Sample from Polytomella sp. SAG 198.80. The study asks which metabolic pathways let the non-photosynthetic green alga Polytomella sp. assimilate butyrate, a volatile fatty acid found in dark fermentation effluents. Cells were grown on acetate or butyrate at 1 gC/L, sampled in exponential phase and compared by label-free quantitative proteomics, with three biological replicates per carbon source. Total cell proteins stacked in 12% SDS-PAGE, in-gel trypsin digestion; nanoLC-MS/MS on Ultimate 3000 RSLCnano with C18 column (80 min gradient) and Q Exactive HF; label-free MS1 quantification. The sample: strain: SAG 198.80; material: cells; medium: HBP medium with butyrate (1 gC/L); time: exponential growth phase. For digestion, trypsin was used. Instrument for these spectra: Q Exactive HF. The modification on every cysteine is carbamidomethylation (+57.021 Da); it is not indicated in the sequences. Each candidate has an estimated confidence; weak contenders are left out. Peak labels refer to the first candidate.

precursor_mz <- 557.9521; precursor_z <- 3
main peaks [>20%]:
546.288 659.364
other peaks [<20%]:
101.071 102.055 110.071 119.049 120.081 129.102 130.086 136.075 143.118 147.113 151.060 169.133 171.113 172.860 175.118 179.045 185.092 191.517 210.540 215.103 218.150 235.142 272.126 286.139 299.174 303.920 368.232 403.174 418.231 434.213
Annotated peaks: 147.113 y1, 218.150 y2, 418.231 y4, 546.288 y6, 659.364 y7, 286.139 b3, 129.102 y1-H2O, 130.086 y1-NH3, 143.118 int(VA-CO), 171.113 int(VA), 215.103 int(DV), 272.126 int(AAE), 102.055 Imm-E
Proposed peptides:
  ADVEADVAEILGAAEAK (prob. 0.90)
Modified residues: none | Elemental formula: C71H118N18O28 | Calculated mass: 1670.8363 Da | Mass error: -1.1 ppm | Share of listed intensity explained: 67% | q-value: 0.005 | Protein match: Uncharacterized protein (PPAR00522_LOCUS9737, A0A7S0YJA0) | Residues: 295-311 | Observed mass: 1670.834 Da | Order not shown by the fragments: A1-V3, E4-I10, G12-A13, A14-E15